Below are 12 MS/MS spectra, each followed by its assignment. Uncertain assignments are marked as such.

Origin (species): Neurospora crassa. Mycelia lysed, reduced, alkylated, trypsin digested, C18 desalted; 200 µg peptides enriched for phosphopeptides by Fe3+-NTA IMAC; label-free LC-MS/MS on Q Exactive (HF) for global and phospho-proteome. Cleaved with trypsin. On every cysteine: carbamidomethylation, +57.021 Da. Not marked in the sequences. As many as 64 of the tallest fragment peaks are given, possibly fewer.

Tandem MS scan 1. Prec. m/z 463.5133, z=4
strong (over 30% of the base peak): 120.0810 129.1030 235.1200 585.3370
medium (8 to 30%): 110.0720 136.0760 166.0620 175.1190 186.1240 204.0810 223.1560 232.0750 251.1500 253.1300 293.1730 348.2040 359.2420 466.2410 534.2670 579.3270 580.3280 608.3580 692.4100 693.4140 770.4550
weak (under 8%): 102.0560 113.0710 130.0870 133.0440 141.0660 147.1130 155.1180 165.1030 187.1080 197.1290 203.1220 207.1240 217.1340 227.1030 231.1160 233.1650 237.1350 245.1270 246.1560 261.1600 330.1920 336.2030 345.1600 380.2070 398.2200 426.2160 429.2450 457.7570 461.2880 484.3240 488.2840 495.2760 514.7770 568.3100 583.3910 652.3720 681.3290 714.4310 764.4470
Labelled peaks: y1 +R at 175.1190, y2 +A at 246.1560, y3 +L at 359.2420, y4 +E at 488.2840, y5 +P at 585.3370, y5(2+) at 293.1730, y7 +GK at 770.4550, y8(2+) +S at 429.2450, y9(2+) +G at 457.7570, y10(2+) +N at 514.7770, b3 +IPH at 348.2040, b4 +I at 461.2880, b5 +F at 608.3580, y5-NH3 at 568.3100, b3-H2O at 330.1920, internal-HIF at 398.2200, internal-PHIF at 495.2760, E immonium at 102.0560, H immonium at 110.0720, F immonium at 120.0810
Interpretation: IPHIFLTNGSGKPELAR isolated at M+1 0.98
Formula: C84H136N24O23
Bond coverage: 12 of 16
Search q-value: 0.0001

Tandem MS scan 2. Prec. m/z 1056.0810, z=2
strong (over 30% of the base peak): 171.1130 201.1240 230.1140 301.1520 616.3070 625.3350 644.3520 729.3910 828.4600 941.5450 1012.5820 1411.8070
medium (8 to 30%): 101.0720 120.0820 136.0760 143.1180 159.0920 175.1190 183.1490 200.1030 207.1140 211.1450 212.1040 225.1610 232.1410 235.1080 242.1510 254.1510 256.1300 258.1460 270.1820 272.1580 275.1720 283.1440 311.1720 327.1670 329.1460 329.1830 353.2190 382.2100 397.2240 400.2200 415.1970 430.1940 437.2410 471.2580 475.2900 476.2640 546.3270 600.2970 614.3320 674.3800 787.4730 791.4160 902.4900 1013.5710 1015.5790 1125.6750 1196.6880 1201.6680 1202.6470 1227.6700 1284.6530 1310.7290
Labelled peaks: y2 +QK at 275.1720, y4 +SI at 475.2900, y5 +A at 546.3270, y6 +Q at 674.3800, y7 +L at 787.4730, y8 +D at 902.4900, y9 +L at 1015.5790, y10 +W at 1201.6680, y12 +PI at 1411.8070, b2 +VA at 171.1130, b3 +V at 270.1820, y2-NH3 at 258.1460, b4-H2O at 353.2190, a2 at 143.1180, internal-TQA at 301.1520, internal-VTQ-H2O at 311.1720, internal-QAE at 329.1460, internal-VTQ at 329.1830, internal-PIW at 397.2240, internal-AVTQ at 400.2200, internal-WLD at 415.1970, internal-TQAE at 430.1940, internal-PIWLD at 625.3350, Q immonium at 101.0720, W immonium at 159.0920
Interpretation: VAVTQAEPIWLDLQASIQK isolated at M+1 0.95
Formula: C96H156N24O29
Bond coverage: 11 of 18
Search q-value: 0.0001

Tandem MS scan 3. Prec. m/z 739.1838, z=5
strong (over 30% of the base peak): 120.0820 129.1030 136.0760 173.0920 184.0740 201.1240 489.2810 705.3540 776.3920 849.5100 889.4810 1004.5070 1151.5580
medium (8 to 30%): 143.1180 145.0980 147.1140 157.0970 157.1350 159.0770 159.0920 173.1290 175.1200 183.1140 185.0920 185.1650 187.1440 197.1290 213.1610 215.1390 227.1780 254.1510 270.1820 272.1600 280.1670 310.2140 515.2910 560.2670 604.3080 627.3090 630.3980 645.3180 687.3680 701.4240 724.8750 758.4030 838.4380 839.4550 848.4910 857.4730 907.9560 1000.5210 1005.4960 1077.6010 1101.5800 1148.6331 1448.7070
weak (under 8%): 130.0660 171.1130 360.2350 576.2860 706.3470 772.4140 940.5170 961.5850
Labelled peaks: y1 +R at 175.1200, y3 +GK at 360.2350, y4 +E at 489.2810, y5 +D at 604.3080, y6 +T at 705.3540, y7 +A at 776.3920, y8 +L at 889.4810, y9 +D at 1004.5070, y10 +F at 1151.5580, y10(2+) at 576.2860, y13(2+) +PSL at 724.8750, b2 +TG at 159.0770, b3 +L at 272.1600, b8 at 645.3180, b9 +L at 758.4030, b10 +V at 857.4730, b3-H2O at 254.1510, b8-H2O at 627.3090, b10-H2O at 839.4550, b11-H2O at 940.5170, internal-GL-CO at 143.1180, internal-TA-CO at 145.0980, internal-PS-CO at 157.0970, internal-GL at 171.1130, internal-TA at 173.0920, internal-VT-CO at 173.1290, internal-VT-H2O at 183.1140, internal-PS at 185.0920, internal-LV-CO at 185.1650, internal-LT-CO at 187.1440, internal-LT-H2O at 197.1290, internal-VT at 201.1240, internal-LV at 213.1610, internal-LT at 215.1390, internal-LL at 227.1780, F immonium at 120.0820, Y immonium at 136.0760
Interpretation: TGLGSSAALVTALTASLLSHYLDPSLFDLATDEGKR isolated at M+1 0.90
Formula: C163H264N42O55
Bond coverage: 15 of 35
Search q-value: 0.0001

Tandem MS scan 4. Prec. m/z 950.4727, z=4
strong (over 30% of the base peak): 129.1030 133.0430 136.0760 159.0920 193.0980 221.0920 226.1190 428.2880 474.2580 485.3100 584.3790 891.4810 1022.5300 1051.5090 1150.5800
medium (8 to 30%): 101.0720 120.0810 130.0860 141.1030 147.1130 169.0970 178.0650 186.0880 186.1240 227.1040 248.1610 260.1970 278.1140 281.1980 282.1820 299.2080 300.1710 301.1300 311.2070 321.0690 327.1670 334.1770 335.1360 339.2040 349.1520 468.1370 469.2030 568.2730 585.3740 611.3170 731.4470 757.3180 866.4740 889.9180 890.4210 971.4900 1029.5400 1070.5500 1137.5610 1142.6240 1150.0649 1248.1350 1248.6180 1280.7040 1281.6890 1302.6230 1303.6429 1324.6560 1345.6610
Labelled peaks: y1 +K at 147.1130, y2 +L at 260.1970, y4 +PA at 428.2880, y5 +G at 485.3100, y6 +V at 584.3790, y7 +F at 731.4470, y8 +C at 891.4810, y9 +C at 1051.5090, y10 +V at 1150.5800, b2 +GK at 186.1240, b3 +L at 299.2080, b9 at 866.4740, b10 +Y at 1029.5400, b11 +L at 1142.6240, y1-H2O at 129.1030, y1-NH3 at 130.0860, b2-NH3 at 169.0970, b3-H2O at 281.1980, b3-NH3 at 282.1820, b3-H2O(2+) at 141.1030, internal-AN at 186.0880, internal-YG-CO at 193.0980, internal-YG at 221.0920, internal-GPA at 226.1190, internal-PE at 227.1040, internal-CC at 321.0690, internal-GPAL at 339.2040, internal-YGQ at 349.1520, internal-CCF at 468.1370, internal-PEGAN at 469.2030, internal-PEGANV at 568.2730, Q immonium at 101.0720, F immonium at 120.0810, C(cam) immonium at 133.0430, Y immonium at 136.0760
Interpretation: GKLPEGANVYLCPATLRPETMYGQVCCFVGPALK isolated at M+2 0.70; alternatively GKLPEGANVYLCPATLRPETMYGQ[Deamidated]VCCFVGPALK isolated at M+1 0.20
Either deamidation, or the instrument picked a heavier isotope.

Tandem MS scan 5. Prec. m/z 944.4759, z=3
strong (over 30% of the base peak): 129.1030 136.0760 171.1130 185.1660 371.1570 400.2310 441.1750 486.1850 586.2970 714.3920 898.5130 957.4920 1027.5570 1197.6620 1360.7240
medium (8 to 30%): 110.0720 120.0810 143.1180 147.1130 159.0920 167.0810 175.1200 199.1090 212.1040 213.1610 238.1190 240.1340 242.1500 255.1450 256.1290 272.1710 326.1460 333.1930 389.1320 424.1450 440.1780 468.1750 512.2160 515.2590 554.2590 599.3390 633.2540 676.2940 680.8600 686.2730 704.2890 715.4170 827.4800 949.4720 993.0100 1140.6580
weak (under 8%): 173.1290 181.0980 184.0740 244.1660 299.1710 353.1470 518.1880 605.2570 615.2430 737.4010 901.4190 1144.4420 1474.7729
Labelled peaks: y1 +R at 175.1200, y2 +P at 272.1710, y4 +GA at 400.2310, y5 +D at 515.2590, y6 +A at 586.2970, y7 +K at 714.3920, y8 +L at 827.4800, y9 +A at 898.5130, y10 +E at 1027.5570, y12 +GL at 1197.6620, y12(2+) at 599.3390, y13 +Y at 1360.7240, y13(2+) at 680.8600, y14(2+) +L at 737.4010, y18(2+) at 957.4920, y19(2+) +A at 993.0100, b2 +LV at 213.1610, y2-NH3 at 255.1450, a2 at 185.1660, internal-GL-CO at 143.1180, internal-GL at 171.1130, internal-PT-H2O at 181.0980, internal-PT at 199.1090, internal-PN at 212.1040, internal-PTG-H2O at 238.1190, internal-PTG at 256.1290, internal-PNN at 326.1460, internal-PTGD at 371.1570, internal-TGDD at 389.1320, internal-PNND at 441.1750, internal-PTGDD at 486.1850, internal-PNNDL at 554.2590, internal-PTGDDF at 633.2540, F immonium at 120.0810, Y immonium at 136.0760
Interpretation: LVPTGDDFAPNNDLYGLEALKADGAPR isolated at M+2 0.99
Formula: C125H193N33O42
Bond coverage: 15 of 26
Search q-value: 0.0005

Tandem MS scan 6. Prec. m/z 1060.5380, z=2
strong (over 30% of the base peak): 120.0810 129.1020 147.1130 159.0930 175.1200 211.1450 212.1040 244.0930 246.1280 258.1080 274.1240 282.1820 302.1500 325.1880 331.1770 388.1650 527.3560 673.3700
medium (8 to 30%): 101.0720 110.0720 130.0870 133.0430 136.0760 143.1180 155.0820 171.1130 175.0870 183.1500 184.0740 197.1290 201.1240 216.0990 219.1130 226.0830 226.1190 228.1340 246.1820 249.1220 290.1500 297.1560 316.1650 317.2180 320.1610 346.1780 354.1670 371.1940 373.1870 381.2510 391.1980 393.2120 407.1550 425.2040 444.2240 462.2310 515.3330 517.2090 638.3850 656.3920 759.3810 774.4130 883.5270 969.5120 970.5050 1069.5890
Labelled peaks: y1 +K at 147.1130, y2 +V at 246.1820, y3 +A at 317.2180, y5 +PL at 527.3560, y6 +E at 656.3920, y8 +NI at 883.5270, b2 +CI at 274.1240, b3 +N at 388.1650, b4 +E at 517.2090, y1-H2O at 129.1020, y1-NH3 at 130.0870, y6-H2O at 638.3850, a1 at 133.0430, a2 at 246.1280, internal-AEG at 258.1080, internal-PLA at 282.1820, internal-AEGI at 371.1940, internal-PLAV at 381.2510, internal-NEY at 407.1550, Y immonium at 136.0760, W immonium at 159.0930
Interpretation: CINEYAEGIWNIEPLAVK isolated at M+1 0.99
Formula: C96H147N23O29S
Bond coverage: 9 of 17
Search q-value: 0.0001

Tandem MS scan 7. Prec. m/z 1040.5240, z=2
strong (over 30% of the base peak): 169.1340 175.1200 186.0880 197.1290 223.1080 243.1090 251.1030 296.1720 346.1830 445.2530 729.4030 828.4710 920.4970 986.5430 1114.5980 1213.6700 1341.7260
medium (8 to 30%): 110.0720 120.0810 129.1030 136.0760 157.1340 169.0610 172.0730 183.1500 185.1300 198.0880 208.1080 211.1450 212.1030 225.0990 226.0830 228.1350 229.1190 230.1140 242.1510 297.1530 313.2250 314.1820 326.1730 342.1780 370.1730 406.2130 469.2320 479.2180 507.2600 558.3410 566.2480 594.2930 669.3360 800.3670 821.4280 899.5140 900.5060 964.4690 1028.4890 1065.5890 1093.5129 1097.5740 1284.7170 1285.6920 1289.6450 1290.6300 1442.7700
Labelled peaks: y1 +R at 175.1200, y3 +GN at 346.1830, y4 +V at 445.2530, y5 +I at 558.3410, y7 +GN at 729.4030, y8 +V at 828.4710, y9 +A at 899.5140, y10 +S at 986.5430, y11 +Q at 1114.5980, y12 +V at 1213.6700, y13 +A at 1284.7170, y14 +G at 1341.7260, y15 +T at 1442.7700, b2 +SY at 251.1030, b4 +ID at 479.2180, b5 +S at 566.2480, b11 at 1093.5129, y11-NH3 at 1097.5740, a2 at 223.1080, internal-GN at 172.0730, internal-ATG-H2O at 212.1030, internal-VQ at 228.1350, internal-ID at 229.1190, internal-ATG at 230.1140, internal-AVGN at 342.1780, Y immonium at 136.0760
Interpretation: SYIDSATGAVQSAVGNIVGNR isolated at M+1 0.99
Formula: C87H143N27O32
Bond coverage: 16 of 20
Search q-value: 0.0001

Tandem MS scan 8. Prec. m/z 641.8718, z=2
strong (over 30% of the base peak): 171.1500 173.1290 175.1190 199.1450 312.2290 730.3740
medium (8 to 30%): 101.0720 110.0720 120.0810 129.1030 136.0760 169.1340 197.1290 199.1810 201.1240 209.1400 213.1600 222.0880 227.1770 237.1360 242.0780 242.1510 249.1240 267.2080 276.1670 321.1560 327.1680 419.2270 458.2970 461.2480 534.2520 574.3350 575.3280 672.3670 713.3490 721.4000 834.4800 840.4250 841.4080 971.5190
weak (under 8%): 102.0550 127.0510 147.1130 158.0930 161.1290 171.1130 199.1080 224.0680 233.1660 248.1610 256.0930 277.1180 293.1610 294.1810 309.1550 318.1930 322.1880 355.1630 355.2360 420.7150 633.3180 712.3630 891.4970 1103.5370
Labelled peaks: none
Interpretation: not identified

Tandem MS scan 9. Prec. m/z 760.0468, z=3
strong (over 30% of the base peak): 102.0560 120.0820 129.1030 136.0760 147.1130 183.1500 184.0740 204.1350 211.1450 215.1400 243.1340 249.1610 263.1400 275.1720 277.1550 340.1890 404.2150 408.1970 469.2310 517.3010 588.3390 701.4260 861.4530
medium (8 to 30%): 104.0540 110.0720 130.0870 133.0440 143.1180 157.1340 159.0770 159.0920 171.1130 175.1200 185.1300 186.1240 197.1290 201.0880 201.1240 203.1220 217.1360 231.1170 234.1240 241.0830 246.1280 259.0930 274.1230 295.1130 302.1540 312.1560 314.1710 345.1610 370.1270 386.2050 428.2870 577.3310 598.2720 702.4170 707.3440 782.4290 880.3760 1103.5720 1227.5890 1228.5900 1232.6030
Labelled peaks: none
Interpretation: no confident match

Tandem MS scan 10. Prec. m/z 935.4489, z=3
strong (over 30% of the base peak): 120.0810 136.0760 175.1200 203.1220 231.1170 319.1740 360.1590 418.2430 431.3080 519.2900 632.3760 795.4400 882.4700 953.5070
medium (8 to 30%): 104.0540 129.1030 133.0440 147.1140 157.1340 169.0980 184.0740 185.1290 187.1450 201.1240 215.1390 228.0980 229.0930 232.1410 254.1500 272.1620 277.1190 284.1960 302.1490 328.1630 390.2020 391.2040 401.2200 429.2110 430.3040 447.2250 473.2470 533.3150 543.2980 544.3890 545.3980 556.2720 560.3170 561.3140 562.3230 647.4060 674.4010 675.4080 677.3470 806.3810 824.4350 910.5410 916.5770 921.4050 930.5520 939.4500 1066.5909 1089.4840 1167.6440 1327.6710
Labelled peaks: y1 +R at 175.1200, y2 +G at 232.1410, y3 +S at 319.1740, y4 +V at 418.2430, y5 +T at 519.2900, y6 +L at 632.3760, y7 +Y at 795.4400, y8 +S at 882.4700, y9 +A at 953.5070, y10 +L at 1066.5909, y11 +T at 1167.6440, y12 +C at 1327.6710, b2 +MV at 231.1170, b3 +E at 360.1590, b4 +L at 473.2470, b7 +GFE at 806.3810, b8 +D at 921.4050, b10 +PA at 1089.4840, y3-NH3 at 302.1490, y4-NH3 at 401.2200, a2 at 203.1220, internal-LA-CO at 157.1340, internal-PA at 169.0980, internal-LA at 185.1290, internal-TL-CO at 187.1450, internal-TV at 201.1240, internal-TL at 215.1390, internal-LAS-H2O at 254.1500, internal-LAS at 272.1620, internal-FE at 277.1190, internal-ELGF at 447.2250, M immonium at 104.0540, F immonium at 120.0810, C(cam) immonium at 133.0440, Y immonium at 136.0760
Interpretation: MVELGFEDPATGSAACTLASYLTVSGR isolated at M+1 0.99
Formula: C120H191N31O42S2
Bond coverage: 18 of 26
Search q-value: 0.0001

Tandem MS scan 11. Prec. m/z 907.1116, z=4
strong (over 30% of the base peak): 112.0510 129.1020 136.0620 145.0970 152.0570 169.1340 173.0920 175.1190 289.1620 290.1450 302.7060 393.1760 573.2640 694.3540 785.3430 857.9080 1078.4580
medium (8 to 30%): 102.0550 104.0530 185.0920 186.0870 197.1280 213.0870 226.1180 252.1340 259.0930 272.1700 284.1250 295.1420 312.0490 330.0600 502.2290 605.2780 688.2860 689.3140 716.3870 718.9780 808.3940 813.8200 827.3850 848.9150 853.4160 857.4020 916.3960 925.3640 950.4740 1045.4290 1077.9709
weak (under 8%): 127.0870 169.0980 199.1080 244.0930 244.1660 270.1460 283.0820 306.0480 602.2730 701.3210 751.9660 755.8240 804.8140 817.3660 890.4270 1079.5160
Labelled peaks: y1 +R at 175.1190, y2 +D at 290.1450, y4 +PD at 502.2290, y5 +A at 573.2640, y6 +D at 688.2860, y7 +P at 785.3430, y7(2+) at 393.1760, y8 +M at 916.3960, y9 +E at 1045.4290, b2 +GQ at 186.0870, b8 at 817.3660, internal-PDA at 284.1250, E immonium at 102.0550, M immonium at 104.0530
Interpretation: GQKEDSTATGS[Phospho]KETT[Phospho]PDVGSANEEEMPDAPDDR isolated at M+1 0.15; alternatively GQKEDSTAT[Phospho]GSKETT[Phospho]PDVGSANEEEMPDAPDDR isolated at M+1 0.15; alternatively GQKEDSTATGSKETT[Phospho]PDVGS[Phospho]ANEEEMPDAPDDR isolated at M+1 0.05; alternatively GQKEDSTATGSKET[Phospho]T[Phospho]PDVGSANEEEMPDAPDDR isolated at M+1 0.05; alternatively something unlisted 0.60
The doubt is over which residue is modified.

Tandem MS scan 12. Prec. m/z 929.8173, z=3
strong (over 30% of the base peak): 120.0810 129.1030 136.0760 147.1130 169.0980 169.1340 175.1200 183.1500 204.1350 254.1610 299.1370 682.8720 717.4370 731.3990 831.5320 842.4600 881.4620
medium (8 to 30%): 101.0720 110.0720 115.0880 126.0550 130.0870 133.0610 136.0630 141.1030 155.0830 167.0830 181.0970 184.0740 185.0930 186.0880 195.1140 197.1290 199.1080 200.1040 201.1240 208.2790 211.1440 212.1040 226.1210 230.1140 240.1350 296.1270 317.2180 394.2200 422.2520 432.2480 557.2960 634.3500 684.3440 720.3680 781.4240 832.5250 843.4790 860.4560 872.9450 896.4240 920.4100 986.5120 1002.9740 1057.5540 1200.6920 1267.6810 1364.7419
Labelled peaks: y1 +R at 175.1200, y8 at 842.4600, y10 +GS at 986.5120, y11 +A at 1057.5540, y13 +PL at 1267.6810, y13(2+) at 634.3500, y14 +P at 1364.7419, y14(2+) at 682.8720, y15(2+) +P at 731.3990, b8 at 920.4100, b4-H3PO4 at 394.2200, F immonium at 120.0810, Y immonium at 136.0760
Interpretation: RAPS[Phospho]PAPYPVPIPPPLAGSPAPTGPFR 0.55; alternatively RAPSPAPY[Phospho]PVPIPPPLAGSPAPTGPFR 0.30
The doubt is over which residue is modified.